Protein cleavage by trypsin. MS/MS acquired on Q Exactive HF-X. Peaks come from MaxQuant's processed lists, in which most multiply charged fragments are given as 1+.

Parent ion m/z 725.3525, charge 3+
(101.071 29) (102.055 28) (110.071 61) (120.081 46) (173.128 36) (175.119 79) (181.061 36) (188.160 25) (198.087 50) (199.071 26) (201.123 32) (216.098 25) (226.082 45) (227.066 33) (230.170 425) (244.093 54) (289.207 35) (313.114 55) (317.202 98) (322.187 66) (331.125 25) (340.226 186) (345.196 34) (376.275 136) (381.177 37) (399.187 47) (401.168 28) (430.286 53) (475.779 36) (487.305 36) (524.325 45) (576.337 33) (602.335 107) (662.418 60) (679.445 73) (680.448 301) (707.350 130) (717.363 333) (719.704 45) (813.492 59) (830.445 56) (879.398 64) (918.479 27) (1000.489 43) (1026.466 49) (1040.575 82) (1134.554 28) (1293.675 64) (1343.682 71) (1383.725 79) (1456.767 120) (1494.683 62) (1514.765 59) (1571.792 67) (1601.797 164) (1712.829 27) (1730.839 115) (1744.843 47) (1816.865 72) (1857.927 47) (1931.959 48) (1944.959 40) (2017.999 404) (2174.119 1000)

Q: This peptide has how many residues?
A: Number of residues: 17.

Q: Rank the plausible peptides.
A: QDSLESMK[TMT6plex]FGDSNTVMR
Conf.: secure, 99%

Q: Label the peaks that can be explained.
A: 175.119 y1, 707.350 y6, 879.398 y8, 1026.466 y9, 1383.725 y10, 1514.765 y11, 1601.797 y12, 1730.839 y13, 244.093 b2, 331.125 b3, 1712.829 y13-H2O, 226.082 b2-H2O, 227.066 b2-NH3, 313.114 b3-H2O, 101.071 a1, 216.098 a2, 102.055 imm(E), 120.081 imm(F), 230.170 cleaved tag

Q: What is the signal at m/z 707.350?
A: m/z 707.350 = y6; the last 6 residues (SNTVMR), charge 1+.

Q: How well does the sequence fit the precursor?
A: Computed m/z 725.3522, giving +0.5 ppm error.

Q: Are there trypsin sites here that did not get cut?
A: The sequence shows 1: after K8.

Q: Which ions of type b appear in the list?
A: b2 and b3.